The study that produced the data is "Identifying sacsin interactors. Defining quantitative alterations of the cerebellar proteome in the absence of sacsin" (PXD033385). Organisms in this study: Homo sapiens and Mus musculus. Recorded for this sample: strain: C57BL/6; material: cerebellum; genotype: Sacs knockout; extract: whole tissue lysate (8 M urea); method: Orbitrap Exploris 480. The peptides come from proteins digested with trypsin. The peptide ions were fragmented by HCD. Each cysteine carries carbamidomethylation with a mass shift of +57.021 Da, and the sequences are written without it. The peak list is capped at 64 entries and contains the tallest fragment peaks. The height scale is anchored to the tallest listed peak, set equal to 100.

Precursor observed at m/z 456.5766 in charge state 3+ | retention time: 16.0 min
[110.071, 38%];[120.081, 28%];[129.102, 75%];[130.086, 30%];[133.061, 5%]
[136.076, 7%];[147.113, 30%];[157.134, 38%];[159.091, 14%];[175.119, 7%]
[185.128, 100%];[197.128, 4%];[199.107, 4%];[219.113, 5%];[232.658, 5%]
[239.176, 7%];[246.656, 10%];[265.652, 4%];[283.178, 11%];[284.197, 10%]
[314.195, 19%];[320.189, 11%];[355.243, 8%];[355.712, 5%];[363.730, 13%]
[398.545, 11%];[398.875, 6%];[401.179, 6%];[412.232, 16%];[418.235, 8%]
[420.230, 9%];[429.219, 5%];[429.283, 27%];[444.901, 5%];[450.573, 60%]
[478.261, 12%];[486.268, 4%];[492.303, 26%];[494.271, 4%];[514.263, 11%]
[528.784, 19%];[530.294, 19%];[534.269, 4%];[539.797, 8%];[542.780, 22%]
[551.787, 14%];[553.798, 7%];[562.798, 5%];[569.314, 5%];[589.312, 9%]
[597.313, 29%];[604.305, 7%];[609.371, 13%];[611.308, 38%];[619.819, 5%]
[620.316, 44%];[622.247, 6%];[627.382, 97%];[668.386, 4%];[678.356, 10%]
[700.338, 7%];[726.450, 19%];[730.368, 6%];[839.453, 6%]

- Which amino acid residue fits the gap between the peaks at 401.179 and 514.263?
  The difference is 113.084, which corresponds to leucine or isoleucine (L/I), residue mass 113.084.

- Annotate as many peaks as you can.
  147.113,y1
569.314,y4
668.386,y5
418.235,y9^3+
401.179,b3
514.263,b4
700.338,b5
478.261,b7^2+
542.780,b8^2+
611.308,b9^2+
129.102,y1-18
130.086,y1-17
539.797,y8-18^2+
534.269,b8-17^2+
486.268,a4
450.573,precursor-18^3+
110.071,imm(H)
159.091,imm(W)

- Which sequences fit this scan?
  * DRELWVREHK, 99%
Looks chimeric with: ALVPTPGKK, 2+, precursor 455.79. Ions: b2 185.128, b3 284.197, y4 429.283, y6 627.382, y7 726.450